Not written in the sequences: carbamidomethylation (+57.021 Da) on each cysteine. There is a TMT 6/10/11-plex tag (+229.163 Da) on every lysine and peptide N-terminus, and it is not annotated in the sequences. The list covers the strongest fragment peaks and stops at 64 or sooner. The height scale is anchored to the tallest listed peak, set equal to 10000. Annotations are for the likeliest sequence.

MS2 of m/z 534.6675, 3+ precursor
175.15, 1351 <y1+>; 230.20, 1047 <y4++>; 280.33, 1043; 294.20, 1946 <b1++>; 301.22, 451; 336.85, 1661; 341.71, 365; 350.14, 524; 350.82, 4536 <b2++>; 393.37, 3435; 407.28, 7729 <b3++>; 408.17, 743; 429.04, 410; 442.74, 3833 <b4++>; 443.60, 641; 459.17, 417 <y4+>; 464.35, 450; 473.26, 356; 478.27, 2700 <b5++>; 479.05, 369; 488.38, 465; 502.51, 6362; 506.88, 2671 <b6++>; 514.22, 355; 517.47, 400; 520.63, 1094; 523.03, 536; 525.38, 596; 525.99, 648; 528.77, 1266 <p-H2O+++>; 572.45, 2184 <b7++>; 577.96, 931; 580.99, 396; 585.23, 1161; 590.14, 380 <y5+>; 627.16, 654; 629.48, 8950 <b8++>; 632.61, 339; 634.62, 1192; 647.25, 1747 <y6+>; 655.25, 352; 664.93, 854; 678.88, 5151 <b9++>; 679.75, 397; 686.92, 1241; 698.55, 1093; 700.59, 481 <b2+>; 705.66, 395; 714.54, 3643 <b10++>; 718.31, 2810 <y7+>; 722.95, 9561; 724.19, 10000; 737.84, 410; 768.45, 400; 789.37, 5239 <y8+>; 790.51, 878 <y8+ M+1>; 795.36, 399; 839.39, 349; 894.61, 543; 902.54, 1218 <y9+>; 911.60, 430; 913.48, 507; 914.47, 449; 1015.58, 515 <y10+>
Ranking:
#1 KLIAAGMNVAR [99%]
Modified residues: only the fixed ones | Monoisotopic mass: 1600.9853 Da | Intensity explained: 53% | Backbone bonds with an ion: 10 of 10 | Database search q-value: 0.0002 | Precursor neutral mass: 1600.981 Da

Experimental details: Sample origin: Paratrimastix pyriformis. Sample conditions: material: cells; tmt channels: differential centrifugation subcellular fractions (LOPIT). The digesting enzyme was trypsin. The instrument in this experiment was Orbitrap Fusion; ions were fragmented by CID. Expect fragment mass errors of up to 0.5 m/z.